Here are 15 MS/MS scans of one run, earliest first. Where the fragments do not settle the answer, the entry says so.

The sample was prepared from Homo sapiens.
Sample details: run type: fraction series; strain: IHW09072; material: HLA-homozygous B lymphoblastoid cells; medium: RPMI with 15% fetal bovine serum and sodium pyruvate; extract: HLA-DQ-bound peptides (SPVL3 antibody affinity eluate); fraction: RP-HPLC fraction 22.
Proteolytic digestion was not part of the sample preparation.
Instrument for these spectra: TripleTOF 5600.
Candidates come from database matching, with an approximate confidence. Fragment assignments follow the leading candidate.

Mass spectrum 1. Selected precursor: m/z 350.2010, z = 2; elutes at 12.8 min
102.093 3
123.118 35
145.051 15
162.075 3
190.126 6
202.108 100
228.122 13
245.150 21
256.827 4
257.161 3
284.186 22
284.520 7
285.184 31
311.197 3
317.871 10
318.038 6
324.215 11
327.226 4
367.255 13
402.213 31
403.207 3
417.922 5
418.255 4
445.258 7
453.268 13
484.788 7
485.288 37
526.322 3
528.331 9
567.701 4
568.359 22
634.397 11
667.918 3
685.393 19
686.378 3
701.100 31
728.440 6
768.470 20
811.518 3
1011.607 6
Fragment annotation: no ion series assigned
Sequence: none found

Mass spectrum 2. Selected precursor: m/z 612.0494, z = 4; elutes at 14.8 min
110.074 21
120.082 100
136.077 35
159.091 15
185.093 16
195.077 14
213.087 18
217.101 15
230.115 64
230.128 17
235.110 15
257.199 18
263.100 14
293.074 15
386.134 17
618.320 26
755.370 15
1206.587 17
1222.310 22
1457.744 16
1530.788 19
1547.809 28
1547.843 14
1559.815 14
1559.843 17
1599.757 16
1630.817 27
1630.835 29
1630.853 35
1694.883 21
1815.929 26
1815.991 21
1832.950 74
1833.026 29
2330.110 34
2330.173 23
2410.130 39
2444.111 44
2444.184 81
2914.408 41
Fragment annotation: 230.115 y2 +PN | 1547.809 y12 | 1694.883 y13 +F | 213.087 y2-NH3 | 1530.788 y12-NH3 | 195.077 b2-NH3 | 110.074 Imm-H | 120.082 Imm-F | 136.077 Imm-Y
Sequence: NPDYNFFNNYKTYRKLHPN (60%)

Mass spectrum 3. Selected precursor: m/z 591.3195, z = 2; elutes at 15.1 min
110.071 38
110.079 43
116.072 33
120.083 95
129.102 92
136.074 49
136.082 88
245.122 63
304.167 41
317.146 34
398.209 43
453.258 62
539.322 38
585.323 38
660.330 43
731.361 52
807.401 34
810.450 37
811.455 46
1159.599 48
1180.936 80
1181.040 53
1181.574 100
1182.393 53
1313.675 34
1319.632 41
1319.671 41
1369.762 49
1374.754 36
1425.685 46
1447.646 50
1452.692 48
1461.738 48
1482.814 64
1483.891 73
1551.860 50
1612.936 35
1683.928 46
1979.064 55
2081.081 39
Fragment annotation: no ion series assigned
Sequence: unidentified

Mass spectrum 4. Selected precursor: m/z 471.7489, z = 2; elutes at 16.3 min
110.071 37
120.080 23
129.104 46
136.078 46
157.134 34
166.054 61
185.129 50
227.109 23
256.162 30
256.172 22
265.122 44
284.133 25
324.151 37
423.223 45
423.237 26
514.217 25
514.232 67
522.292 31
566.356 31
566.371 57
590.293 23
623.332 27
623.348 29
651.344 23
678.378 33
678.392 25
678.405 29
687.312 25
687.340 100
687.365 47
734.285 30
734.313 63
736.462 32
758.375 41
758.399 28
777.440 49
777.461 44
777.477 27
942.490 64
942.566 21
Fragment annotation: 166.054 y1 +M(ox) | 265.122 y2 +V | 590.293 y5 +PEV | 687.340 y6 +P | 758.375 y7 +A | 185.129 b2 +AL | 256.162 b3 +A | 678.378 b7 | 777.461 b8 +V | 157.134 a2 | 423.223 internal PPEV | 522.292 internal PPEVV
Sequence: ALAPPEVVM(ox) (85%)
Modifications: oxidation on M9; Molecular formula: C42H71N9O13S; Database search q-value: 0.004; Protein: GTP-binding nuclear protein Ran (RAN, P62826)

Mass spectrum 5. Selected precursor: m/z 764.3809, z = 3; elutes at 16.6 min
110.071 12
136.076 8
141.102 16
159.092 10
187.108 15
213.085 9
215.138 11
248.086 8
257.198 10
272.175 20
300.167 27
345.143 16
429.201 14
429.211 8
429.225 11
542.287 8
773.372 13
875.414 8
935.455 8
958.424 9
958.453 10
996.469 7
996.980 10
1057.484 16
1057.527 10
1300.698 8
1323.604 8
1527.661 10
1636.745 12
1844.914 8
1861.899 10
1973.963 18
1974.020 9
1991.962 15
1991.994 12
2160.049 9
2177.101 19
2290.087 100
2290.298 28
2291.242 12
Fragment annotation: 248.086 y2 +DN | 345.143 y3 +P | 773.372 y7 | 1057.527 y9 +HF | 1636.745 y14 | 875.414 y15^2+ +L | 1991.962 y17 +EL | 996.469 y17^2+ | 300.167 b2 +IW | 429.211 b3 +E | 542.287 b4 +L | 1844.914 y16-H2O | 1973.963 y17-H2O | 2160.049 y18-H2O | 272.175 a2 | 110.071 Imm-H | 159.092 Imm-W
Sequence: IWELLNHAQEHFGKDKPDN (90%)
Modifications: none; Molecular formula: C103H151N29O31; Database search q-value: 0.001; Protein: Serotransferrin (TF, Q29443)

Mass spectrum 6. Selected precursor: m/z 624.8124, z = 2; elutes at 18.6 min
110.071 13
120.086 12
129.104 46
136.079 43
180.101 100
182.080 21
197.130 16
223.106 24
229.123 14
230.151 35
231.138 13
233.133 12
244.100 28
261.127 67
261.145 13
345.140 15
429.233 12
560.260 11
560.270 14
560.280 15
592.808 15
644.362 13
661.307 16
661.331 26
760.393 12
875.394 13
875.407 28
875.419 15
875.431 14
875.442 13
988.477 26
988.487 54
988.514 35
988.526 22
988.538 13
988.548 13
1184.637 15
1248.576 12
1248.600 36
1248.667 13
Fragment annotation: 182.080 y1 +Y | 345.140 y2 +Y | 560.270 y4 +KS | 661.331 y5 +T | 760.393 y6 +V | 875.419 y7 +D | 988.487 y8 +I | 261.127 b2 +LM(ox) | 197.130 b2-CH4SO | 233.133 a2 | 429.233 internal IDVT
Sequence: LM(ox)IDVTKSYY (99%)
Modifications: oxidation on M2; Molecular formula: C57H89N11O18S; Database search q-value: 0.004; Protein: Dynactin subunit 5 (DCTN5, Q9BTE1)

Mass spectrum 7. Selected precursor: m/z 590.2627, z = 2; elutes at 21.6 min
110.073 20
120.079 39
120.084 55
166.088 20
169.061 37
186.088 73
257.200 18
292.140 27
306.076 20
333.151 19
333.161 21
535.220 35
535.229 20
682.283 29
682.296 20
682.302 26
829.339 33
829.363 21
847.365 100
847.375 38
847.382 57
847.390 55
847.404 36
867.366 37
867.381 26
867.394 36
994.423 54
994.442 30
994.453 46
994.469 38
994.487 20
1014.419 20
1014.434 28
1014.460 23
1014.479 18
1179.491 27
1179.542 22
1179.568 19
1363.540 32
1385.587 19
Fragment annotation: 166.088 y1 +F | 847.375 y7 | 994.442 y8 +F | 186.088 b2 +GQ | 333.151 b3 +F | 867.381 b8 | 1014.434 b9 +F | 829.363 y7-H2O | 169.061 b2-NH3 | 292.140 internal PGH | 535.229 internal PGHNE | 682.296 internal PGHNEF | 110.073 Imm-H | 120.079 Imm-F
Sequence: GQFPGHNEFF (85%)
Modifications: none; Molecular formula: C56H70N14O15; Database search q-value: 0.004; Protein: Cdc42 effector protein 3 (CDC42EP3, Q9UKI2)

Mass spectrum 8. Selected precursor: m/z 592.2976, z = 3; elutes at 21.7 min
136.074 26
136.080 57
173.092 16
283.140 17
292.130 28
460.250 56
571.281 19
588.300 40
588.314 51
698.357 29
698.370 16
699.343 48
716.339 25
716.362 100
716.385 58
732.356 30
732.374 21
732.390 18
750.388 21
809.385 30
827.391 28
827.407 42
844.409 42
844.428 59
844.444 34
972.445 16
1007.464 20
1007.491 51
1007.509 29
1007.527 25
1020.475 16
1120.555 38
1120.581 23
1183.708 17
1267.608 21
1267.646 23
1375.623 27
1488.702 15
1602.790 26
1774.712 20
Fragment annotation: 460.250 y4 | 588.314 y5 +Q | 716.362 y6 +Q | 844.428 y7 +Q | 1007.491 y8 +Y | 1120.581 y9 +L | 1267.646 y10 +F | 1602.790 y13 +TAY | 173.092 b2 +AT | 571.281 y5-NH3 | 698.357 y6-H2O | 699.343 y6-NH3 | 827.407 y7-NH3 | 750.388 b7-H2O | 292.130 internal YQ | 136.074 Imm-Y
Sequence: ATTAYFLYQQQGRLD (99%)
Modifications: none; Molecular formula: C80H119N21O25; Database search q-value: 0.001; Protein: HLA class II histocompatibility antigen gamma chain (CD74, P04233)

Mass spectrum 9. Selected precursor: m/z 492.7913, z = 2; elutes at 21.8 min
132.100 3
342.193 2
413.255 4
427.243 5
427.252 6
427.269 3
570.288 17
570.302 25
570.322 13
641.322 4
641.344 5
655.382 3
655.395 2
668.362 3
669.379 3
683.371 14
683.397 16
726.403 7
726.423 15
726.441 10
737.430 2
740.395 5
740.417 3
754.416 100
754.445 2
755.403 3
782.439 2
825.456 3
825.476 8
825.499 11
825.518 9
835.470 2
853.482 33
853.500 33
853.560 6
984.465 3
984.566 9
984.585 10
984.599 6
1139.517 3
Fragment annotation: 132.100 y1 +L | 342.193 b3 +GQR | 570.302 b5 +ID | 683.371 b6 +L | 754.416 b7 +A | 853.482 b8 +V | 427.252 b8^2+ | 835.470 b8-H2O | 655.382 a6 | 726.423 a7
Sequence: GQRIDLAVL (90%)
Modifications: none; Molecular formula: C43H77N13O13; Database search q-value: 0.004; Protein: Ubiquitin-associated protein 2-like (UBAP2L, Q14157)

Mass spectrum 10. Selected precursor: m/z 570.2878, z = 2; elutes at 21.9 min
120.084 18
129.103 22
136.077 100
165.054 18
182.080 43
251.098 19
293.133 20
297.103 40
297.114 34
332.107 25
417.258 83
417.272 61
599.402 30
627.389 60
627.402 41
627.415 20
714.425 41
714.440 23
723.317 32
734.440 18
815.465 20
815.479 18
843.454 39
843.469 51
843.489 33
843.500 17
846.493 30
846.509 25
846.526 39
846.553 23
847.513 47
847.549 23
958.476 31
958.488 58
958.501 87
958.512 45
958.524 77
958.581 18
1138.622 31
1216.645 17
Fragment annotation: 182.080 y1 +Y | 297.103 y2 +D | 723.317 y6 | 417.258 b3 +RIF | 627.402 b5 +PL | 714.425 b6 +S | 843.469 b7 +E | 958.501 b8 +D | 599.402 a5 | 815.479 a7 | 332.107 internal SED | 136.077 Imm-Y
Sequence: RIFPLSEDY (95%)
Modifications: none; Molecular formula: C53H78N12O16; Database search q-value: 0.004; Protein: Serglycin (SRGN, P10124)

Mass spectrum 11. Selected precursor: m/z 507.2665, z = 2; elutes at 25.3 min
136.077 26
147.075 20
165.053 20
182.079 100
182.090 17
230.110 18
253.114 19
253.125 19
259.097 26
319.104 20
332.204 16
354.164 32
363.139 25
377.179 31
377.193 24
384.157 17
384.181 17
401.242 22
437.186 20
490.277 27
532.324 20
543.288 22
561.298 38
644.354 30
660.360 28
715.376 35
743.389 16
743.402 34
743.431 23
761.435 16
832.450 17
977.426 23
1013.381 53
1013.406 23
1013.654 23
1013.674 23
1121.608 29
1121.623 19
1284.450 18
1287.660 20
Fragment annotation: 182.079 y1 +Y | 253.114 y2 +A | 354.164 y3 +T | 230.110 b2 +TQ | 377.179 b3 +F | 561.298 b5 +IA | 660.360 b6 +V | 832.450 b8 +TA | 543.288 b5-H2O | 743.402 b7-H2O | 136.077 Imm-Y
Sequence: TQFIAVTAY (95%)
Modifications: none; Molecular formula: C48H72N10O14; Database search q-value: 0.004

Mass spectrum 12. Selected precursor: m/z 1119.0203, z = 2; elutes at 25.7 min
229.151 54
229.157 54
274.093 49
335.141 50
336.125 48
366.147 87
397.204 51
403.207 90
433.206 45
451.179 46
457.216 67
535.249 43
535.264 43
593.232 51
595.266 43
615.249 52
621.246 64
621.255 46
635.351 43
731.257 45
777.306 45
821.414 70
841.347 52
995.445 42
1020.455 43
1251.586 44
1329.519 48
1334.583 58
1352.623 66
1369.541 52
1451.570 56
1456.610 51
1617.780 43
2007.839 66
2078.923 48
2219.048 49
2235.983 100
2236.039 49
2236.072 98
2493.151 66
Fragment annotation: 229.157 y2 +PI | 821.414 y8 | 1251.586 y12 | 621.255 b6
Sequence: TPSYGDTYTCVVEHTGAPEPI (50%)

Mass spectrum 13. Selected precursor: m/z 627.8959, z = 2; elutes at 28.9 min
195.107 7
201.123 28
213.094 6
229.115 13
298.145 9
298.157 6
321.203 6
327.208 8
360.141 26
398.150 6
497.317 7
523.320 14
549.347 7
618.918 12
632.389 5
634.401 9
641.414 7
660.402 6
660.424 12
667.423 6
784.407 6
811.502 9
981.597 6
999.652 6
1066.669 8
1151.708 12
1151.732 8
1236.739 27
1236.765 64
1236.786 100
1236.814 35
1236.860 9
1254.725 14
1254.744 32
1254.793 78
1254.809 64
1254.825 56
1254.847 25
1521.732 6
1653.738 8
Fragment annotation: no ion series assigned
Sequence: unassigned

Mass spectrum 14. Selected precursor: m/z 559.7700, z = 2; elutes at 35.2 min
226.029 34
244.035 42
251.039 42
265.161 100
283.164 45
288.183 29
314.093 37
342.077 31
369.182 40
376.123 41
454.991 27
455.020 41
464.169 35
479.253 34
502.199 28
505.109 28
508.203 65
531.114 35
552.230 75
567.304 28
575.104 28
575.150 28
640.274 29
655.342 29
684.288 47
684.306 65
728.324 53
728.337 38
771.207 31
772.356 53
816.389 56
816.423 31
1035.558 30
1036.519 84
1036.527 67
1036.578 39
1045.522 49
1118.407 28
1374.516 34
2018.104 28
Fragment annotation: no ion series assigned
Sequence: no reliable match

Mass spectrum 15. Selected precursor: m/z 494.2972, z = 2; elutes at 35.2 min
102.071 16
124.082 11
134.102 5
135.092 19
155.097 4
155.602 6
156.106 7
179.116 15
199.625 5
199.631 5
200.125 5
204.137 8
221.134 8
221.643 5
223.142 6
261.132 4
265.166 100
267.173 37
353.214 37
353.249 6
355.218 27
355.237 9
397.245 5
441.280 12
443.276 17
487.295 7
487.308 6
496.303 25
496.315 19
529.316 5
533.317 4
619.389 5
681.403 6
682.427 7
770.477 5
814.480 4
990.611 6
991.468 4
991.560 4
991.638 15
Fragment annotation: no ion series assigned
Sequence: unidentified